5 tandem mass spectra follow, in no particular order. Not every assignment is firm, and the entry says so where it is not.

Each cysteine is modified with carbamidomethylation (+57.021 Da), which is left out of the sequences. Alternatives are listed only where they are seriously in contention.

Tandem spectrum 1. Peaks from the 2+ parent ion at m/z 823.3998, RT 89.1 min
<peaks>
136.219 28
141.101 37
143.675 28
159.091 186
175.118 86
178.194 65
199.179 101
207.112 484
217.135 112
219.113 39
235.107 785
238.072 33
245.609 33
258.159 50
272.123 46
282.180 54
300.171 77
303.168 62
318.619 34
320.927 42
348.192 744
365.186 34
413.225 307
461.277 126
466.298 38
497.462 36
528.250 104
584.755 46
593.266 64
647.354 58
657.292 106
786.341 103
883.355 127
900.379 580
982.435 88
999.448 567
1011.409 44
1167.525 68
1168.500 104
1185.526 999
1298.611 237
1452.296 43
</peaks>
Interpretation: SFLIWVNEEDHTR
Estimated confidence: 0.99
Not ruled out: none in contention
Mods: none | Theoretical neutral mass: 1644.7896 Da | Order taken from the database: S1-F2, H11-T12
Assignments: 175.118 y_1 | 413.225 y_3 | 528.250 y_4 | 657.292 y_5 | 786.341 y_6 | 900.379 y_7 | 999.448 y_8 | 1185.526 y_9 | 593.266 y_9++ | 1298.611 y_10 | 235.107 b_2 | 348.192 b_3 | 461.277 b_4 | 647.354 b_5 | 883.355 y_7-NH3 | 1167.525 y_9-H2O | 1168.500 y_9-NH3 | 584.755 y_9-NH3++ | 207.112 a_2 | 300.171 internal-IW | 159.091 imm W

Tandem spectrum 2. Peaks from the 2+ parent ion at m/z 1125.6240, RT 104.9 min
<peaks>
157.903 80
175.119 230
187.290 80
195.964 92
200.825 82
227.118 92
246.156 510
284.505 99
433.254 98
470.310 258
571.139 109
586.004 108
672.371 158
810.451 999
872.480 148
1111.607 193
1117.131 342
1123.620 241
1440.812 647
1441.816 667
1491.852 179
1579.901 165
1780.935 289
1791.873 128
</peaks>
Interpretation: LLSRPQDALEGVVLSPSLEAR
Estimated confidence: 0.90
Not ruled out: none in contention
Mods: none | Theoretical neutral mass: 2249.2379 Da | Order taken from the database: L1-R4, P5-D7, A8-E10, G11-V13, P16-E19
Assignments: 175.119 y_1 | 246.156 y_2 | 672.371 y_6 | 872.480 y_8 | 1440.812 y_14 | 1780.935 y_17 | 470.310 b_4 | 810.451 b_7 | 1123.620 b_10 | 1491.852 b_14 | 1117.131 prec-NH3++ | 1441.816 y_14 iso1

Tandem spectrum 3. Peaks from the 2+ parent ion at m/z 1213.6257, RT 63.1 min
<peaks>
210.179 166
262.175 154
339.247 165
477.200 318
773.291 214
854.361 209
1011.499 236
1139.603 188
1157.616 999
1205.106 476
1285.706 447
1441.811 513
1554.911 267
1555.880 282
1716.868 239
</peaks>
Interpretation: ETTYYDVLGVKPNATQEELKK
Estimated confidence: 0.90
Not ruled out: none in contention
Mods: none | Theoretical neutral mass: 2425.2377 Da | Order taken from the database: E1-D6, G9-V10, P12-K21
Assignments: 1157.616 y_10 | 1285.706 y_11 | 1441.811 y_13 | 1554.911 y_14 | 773.291 b_6 | 1139.603 y_10-H2O | 477.200 b_4-H2O | 854.361 b_7-H2O | 1205.106 prec-NH3++

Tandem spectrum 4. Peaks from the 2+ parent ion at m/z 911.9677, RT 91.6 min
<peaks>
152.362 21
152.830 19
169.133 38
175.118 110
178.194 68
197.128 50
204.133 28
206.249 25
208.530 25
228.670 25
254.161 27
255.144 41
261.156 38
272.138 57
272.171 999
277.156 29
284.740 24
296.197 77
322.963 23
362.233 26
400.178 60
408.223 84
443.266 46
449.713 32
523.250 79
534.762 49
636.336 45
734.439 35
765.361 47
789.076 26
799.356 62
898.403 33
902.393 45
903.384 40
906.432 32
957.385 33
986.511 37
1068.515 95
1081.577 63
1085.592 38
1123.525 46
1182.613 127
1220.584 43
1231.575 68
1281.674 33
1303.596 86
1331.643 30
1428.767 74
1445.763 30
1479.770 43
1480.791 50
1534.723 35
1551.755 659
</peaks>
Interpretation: YPLAVRPFYTMPDPR
Estimated confidence: 0.60
Not ruled out: none in contention
Assignments: 175.118 y_1 | 272.171 y_2 | 1123.525 y_9 | 1551.755 b_13 | 254.161 y_2-H2O | 255.144 y_2-NH3 | 1534.723 b_13-NH3

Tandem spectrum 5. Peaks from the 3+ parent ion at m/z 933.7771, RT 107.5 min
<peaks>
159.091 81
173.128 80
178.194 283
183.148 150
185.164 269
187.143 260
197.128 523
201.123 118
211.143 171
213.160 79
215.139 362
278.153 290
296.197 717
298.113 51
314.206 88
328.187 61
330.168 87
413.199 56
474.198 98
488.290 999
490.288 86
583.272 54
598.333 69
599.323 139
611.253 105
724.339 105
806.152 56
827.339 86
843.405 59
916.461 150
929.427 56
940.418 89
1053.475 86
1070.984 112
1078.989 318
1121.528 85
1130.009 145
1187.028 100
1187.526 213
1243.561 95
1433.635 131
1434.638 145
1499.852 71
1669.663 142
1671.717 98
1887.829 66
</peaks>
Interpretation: LTVIDTPGFGDHINNENCWQPIMK
Estimated confidence: 0.90
Not ruled out: none in contention
Mods: only the fixed ones | Theoretical neutral mass: 2798.3156 Da | Order taken from the database: L1-T2, D5-T6, P7-I13, N14-Q20, P21-I22, M23-K24
Assignments: 278.153 y_2 | 488.290 y_4 | 1433.635 y_11 | 1078.989 y_18++ | 1187.028 y_20++ | 1243.561 y_21++ | 215.139 b_2 | 314.206 b_3 | 599.323 y_5-NH3 | 1187.526 y_9-H2O | 197.128 b_2-H2O | 296.197 b_3-H2O | 187.143 a_2 | 173.128 internal-TV-CO | 183.148 internal-PI-CO | 185.164 internal-VI-CO | 201.123 internal-TV | 211.143 internal-PI | 213.160 internal-VI | 328.187 internal-VID | 330.168 internal-IDT | 474.198 internal-PGFGD | 611.253 internal-PGFGDH | 159.091 imm W | 1434.638 y_11 iso1

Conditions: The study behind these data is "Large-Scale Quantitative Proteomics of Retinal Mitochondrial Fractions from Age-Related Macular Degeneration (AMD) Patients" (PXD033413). The material is from Homo sapiens. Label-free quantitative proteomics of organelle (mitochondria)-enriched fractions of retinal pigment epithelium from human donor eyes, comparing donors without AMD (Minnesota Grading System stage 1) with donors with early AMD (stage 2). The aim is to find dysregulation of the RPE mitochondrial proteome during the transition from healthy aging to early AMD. enzyme=trypsin. The instrument used was Orbitrap Fusion Lumos.